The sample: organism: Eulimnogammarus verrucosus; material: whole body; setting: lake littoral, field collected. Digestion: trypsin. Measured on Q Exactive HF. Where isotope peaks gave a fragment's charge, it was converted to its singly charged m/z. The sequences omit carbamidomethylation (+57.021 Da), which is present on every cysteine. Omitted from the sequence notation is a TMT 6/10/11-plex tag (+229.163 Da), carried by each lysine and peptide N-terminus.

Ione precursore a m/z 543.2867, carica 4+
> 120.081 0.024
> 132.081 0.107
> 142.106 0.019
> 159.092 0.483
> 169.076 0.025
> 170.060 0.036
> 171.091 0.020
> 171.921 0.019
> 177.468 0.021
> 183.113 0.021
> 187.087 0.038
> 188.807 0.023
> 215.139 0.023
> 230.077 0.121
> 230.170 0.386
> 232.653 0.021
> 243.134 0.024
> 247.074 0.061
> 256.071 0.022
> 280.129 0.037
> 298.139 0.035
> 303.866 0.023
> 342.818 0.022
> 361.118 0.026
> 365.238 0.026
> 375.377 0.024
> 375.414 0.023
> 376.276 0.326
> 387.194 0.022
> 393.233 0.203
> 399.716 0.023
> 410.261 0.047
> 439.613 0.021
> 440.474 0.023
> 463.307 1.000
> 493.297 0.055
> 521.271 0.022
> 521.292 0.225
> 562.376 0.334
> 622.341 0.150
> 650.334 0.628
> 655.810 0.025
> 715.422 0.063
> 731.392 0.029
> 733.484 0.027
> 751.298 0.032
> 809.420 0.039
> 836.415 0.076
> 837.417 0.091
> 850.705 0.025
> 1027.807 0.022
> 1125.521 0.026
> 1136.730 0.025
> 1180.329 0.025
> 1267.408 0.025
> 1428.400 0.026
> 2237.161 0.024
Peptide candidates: {"YQEWMDNLEGIVSK": "99%"}
Mods: only the fixed ones
Calculated monoisotopic mass: 2169.1182 Da
Error: -0.2 ppm
Bond coverage: 7 of 13
Stretches of unproven order: M5-I11
Fragment ions: 376.276 y(1), 463.307 y(2), 562.376 y(3), 393.233 b(1), 521.292 b(2), 650.334 b(3), 836.415 b(4), 365.238 a(1), 493.297 a(2), 622.341 a(3), 215.139 int LE-CO, 230.077 int DN, 243.134 int LE, 247.074 int MD, 361.118 int MDN, 159.092 imm. W, 230.170 cleaved tag